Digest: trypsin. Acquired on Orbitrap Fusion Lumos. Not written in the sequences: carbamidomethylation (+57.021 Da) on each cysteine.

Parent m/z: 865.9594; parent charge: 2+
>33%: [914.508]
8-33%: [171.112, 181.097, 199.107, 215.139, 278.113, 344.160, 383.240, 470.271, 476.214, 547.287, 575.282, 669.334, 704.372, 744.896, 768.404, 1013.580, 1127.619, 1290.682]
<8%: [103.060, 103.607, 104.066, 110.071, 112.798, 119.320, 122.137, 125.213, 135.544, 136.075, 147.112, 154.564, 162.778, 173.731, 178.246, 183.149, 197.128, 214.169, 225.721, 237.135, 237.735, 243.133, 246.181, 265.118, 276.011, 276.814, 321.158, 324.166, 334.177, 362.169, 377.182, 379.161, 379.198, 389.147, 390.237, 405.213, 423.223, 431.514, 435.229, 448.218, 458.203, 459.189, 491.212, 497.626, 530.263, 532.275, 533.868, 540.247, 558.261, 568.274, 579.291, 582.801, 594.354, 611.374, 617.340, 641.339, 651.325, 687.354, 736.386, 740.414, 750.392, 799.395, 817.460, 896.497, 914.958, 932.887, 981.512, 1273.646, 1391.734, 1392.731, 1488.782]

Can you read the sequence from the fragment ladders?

In neutral form, the 2+ precursor at m/z 865.9594 has a mass of 1729.904 Da.

y-ion series, C-terminus onward, starting at 19.018 (water plus a proton):
y1 147.112: +128.094 = K
y2 246.181: +99.069 = V
y3 383.240: +137.059 = H
y4 470.271: +87.031 = S
y5 617.340: +147.069 = F
y6 704.372: +87.032 = S
y7 817.460: +113.088 = L/I
y8 914.508: +97.048 = P
y9 1013.580: +99.072 = V
y10 1127.619: +114.039 = N
y11 1290.682: +163.063 = Y
y12 1391.734: +101.052 = T
y13 1488.782: +97.048 = P
What remains between the final y ion and the whole peptide (MH+)? 242.13 = possibly E + L/I, or K + N

Result: [242.13]PTYNVPLSFSHVK, incomplete where a mass is shown. I and L are not distinguished.

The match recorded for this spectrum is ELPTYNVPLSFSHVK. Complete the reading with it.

The gap of 242.13 is EL, calculated 242.127.
The whole peptide comes to 1729.904 Da, against 1729.904 measured.

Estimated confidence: confident, 99%
Fragment annotation:
| m/z | ion |
|---|---|
| 147.112 | y1 |
| 246.181 | y2 |
| 383.240 | y3 |
| 470.271 | y4 |
| 617.340 | y5 |
| 704.372 | y6 |
| 817.460 | y7 |
| 914.508 | y8 |
| 1013.580 | y9 |
| 1127.619 | y10 |
| 1290.682 | y11 |
| 1391.734 | y12 |
| 1488.782 | y13 |
| 744.896 | y13++ |
| 243.133 | b2 |
| 896.497 | y8-H2O |
| 1273.646 | y11-NH3 |
| 736.386 | y13-NH3++ |
| 423.223 | b4-H2O |
| 799.395 | b7-H2O |
| 215.139 | a2 |
| 171.112 | PT-CO internal |
| 181.097 | PT-H2O internal |
| 197.128 | VP internal |
| 199.107 | PT internal |
| 237.135 | HV internal |
| 265.118 | TY internal |
| 278.113 | YN internal |
| 324.166 | SHV internal |
| 344.160 | PTY-H2O internal |
| 362.169 | PTY internal |
| 377.182 | YNV internal |
| 379.161 | TYN internal |
| 476.214 | PTYN internal |
| 532.275 | PLSFS internal |
| 575.282 | PTYNV internal |
| 669.334 | PLSFSH internal |
| 110.071 | imm(H) |
| 136.075 | imm(Y) |
| 1392.731 | y12 iso1 |